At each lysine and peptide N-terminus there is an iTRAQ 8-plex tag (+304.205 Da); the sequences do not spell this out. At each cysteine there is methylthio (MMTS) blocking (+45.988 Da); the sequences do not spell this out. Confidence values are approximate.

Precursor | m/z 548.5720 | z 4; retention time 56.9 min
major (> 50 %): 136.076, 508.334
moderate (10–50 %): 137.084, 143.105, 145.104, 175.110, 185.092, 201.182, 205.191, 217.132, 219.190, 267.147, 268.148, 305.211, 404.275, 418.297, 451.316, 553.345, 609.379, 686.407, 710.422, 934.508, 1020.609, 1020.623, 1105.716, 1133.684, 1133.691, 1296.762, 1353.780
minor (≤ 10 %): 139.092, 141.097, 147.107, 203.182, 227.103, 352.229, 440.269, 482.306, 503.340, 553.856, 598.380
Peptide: LREIFGLYGQTTGK
Posterior probability: 0.99
Formula: C86[13C]14H163N25[15N]2O27
Calculated mass: 2190.2622 Da
Matched intensity: 55%
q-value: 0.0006
Precursor neutral mass: 2190.259 Da
Order not shown by the fragments: R2-E3, I4-F5
Fragment ions:
ion	m/z
Y immonium	136.076
tag ion	305.211
b(3)²⁺	352.229
b(1)	418.297
y(1)	451.316
b(5)²⁺	482.306
y(2)	508.334
y(3)	609.379
b(3)-NH3	686.407
y(4)	710.422
b(6)	1020.609
b(7)	1133.691
b(8)	1296.762
b(9)	1353.780

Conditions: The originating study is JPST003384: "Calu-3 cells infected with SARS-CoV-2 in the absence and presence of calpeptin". Organism of origin: Homo sapiens. The digest was prepared with trypsin. Acquisition instrument: TripleTOF 5600.